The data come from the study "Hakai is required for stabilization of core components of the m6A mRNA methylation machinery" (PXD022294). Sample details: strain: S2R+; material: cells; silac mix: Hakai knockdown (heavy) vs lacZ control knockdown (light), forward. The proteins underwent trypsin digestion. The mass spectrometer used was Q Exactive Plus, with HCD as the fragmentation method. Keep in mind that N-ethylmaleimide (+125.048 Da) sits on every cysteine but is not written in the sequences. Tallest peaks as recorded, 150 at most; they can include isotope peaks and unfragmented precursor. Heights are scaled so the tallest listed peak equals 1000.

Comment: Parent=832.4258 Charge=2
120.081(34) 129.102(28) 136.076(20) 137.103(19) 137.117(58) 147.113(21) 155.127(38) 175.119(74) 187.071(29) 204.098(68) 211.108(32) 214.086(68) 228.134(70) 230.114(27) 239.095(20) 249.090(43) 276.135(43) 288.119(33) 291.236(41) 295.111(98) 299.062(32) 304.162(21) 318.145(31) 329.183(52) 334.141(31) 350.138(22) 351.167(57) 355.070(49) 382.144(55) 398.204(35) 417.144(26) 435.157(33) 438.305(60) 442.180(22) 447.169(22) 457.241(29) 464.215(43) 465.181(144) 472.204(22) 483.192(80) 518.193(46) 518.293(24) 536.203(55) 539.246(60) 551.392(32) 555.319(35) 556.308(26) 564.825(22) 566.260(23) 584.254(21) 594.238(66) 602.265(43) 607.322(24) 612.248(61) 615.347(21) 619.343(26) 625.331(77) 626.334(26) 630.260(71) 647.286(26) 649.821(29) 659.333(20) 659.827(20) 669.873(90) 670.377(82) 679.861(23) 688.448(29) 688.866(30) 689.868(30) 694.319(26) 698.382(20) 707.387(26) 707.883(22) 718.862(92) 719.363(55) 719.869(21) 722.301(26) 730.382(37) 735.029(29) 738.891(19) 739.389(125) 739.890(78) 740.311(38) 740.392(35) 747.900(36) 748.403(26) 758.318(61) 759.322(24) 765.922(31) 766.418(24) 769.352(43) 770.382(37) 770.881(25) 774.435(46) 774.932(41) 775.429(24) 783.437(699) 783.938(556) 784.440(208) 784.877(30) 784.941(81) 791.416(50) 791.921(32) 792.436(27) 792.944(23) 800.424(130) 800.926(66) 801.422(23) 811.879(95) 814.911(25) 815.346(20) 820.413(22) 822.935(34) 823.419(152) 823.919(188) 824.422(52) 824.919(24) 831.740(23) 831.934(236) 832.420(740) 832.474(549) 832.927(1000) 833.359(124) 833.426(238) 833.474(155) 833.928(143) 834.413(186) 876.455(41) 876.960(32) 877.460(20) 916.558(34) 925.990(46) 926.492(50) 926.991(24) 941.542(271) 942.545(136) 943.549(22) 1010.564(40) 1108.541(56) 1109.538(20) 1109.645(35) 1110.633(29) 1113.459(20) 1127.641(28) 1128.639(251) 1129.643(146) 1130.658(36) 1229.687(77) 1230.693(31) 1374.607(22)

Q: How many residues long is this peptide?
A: Number of residues: 14.

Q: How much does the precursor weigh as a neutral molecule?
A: With 1.00728 as the proton mass, (m/z − 1.00728) × 2 = 1662.837 Da.

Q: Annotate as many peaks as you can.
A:
mz,ion
155.127,y1 +K[Label:13C(6)15N(2)]
291.236,y2 +K[Label:13C(6)15N(2)]
438.305,y3 +F
551.392,y4 +L
688.448,y5 +H
916.558,y7 +EV
1128.639,y9 +PD
564.825,y9^2
1229.687,y10 +T
615.347,y10^2
688.866,y11^2 +M[Oxidation]
739.389,y12^2 +T
187.071,b2 +AD
288.119,b3 +T
435.157,b4 +M[Oxidation]
536.203,b5 +T
1113.459,b10
137.117,y1-H2O
1110.633,y9-H2O
556.308,y9-NH3^2
679.861,y11-H2O^2
707.387,y12-CH4SO^2
730.382,y12-H2O^2
417.144,b4-H2O
472.204,b5-CH4SO
518.193,b5-H2O
800.424,parent-CH4SO^2
823.419,parent-H2O^2
832.420,parent^2
350.138,int. TM[Oxidation]T
120.081,Imm-F
707.883,y12-CH4SO^2 13C
739.890,y12^2 13C
740.392,y12^2 13C2
800.926,parent-CH4SO^2 13C
801.422,parent-CH4SO^2 13C2
823.919,parent-H2O^2 13C
824.422,parent-H2O^2 13C2
824.919,parent-H2O^2 13C3
832.927,parent^2 13C
833.426,parent^2 13C2
833.928,parent^2 13C3
1129.643,y9 13C
1230.693,y10 13C

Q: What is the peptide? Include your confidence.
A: ADTM[Oxidation]TPDEVHLFK[Label:13C(6)15N(2)]K[Label:13C(6)15N(2)] (0.99)

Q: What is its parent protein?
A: Protein peanut (pnut, P40797), residues 289 to 302.

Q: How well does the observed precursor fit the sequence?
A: Calculated m/z 832.4202 implies an error of +6.8 ppm.

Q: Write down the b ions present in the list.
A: b2, b3, b4, b5 and b10.